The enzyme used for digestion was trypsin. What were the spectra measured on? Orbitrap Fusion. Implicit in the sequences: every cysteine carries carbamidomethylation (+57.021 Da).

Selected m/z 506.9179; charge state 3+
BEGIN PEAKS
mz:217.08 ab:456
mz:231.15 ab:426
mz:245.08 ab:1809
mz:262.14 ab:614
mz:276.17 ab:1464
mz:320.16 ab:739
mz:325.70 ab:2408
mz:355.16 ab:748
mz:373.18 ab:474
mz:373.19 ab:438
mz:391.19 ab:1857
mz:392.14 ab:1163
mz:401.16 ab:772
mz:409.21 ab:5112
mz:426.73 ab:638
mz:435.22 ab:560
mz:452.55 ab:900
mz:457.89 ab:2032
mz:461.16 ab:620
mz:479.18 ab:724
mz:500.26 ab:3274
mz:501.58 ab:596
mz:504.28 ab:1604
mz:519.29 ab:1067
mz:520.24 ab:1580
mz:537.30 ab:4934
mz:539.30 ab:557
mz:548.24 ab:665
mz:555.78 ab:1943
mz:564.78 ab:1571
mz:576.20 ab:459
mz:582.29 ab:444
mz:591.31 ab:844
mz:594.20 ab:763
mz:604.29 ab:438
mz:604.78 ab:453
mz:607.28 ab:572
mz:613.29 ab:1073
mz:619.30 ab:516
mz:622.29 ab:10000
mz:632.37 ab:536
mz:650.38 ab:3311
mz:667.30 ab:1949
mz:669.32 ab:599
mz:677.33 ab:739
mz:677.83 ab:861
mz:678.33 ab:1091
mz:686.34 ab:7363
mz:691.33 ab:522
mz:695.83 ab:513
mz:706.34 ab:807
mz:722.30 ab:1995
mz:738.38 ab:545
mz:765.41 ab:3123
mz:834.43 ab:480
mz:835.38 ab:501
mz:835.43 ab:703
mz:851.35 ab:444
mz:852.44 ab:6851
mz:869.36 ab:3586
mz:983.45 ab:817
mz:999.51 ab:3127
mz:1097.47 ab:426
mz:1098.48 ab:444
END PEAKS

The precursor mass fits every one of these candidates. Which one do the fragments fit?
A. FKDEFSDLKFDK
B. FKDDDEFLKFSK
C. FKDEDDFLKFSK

Candidate A: FKDEFSDLKFDK. For the b and y ions, the match counts are 19 for A, 5 for B and 8 for C.

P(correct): 0.99
Fragment assignments:
622.29 y10²⁺
686.34 y11²⁺
852.44 y7
409.21 y3
537.30 y4
869.36 b7
650.38 y5
500.26 y8²⁺
999.51 y8
765.41 y6
325.70 y5²⁺
457.89 y11³⁺
667.30 b5
555.78 b9²⁺
391.19 b3
504.28 int DLKF
520.24 b4
564.78 y9²⁺
276.17 b2
392.14 int DEF
678.33 y11-H2O²⁺+2i
613.29 y10-H2O²⁺
519.29 y4-H2O
677.83 y11-H2O²⁺+i
677.33 y11-H2O²⁺
479.18 int DEFS
426.73 y7²⁺
262.14 y2
632.37 y5-H2O
834.43 y7-H2O
851.35 b7-H2O
373.19 b3-H2O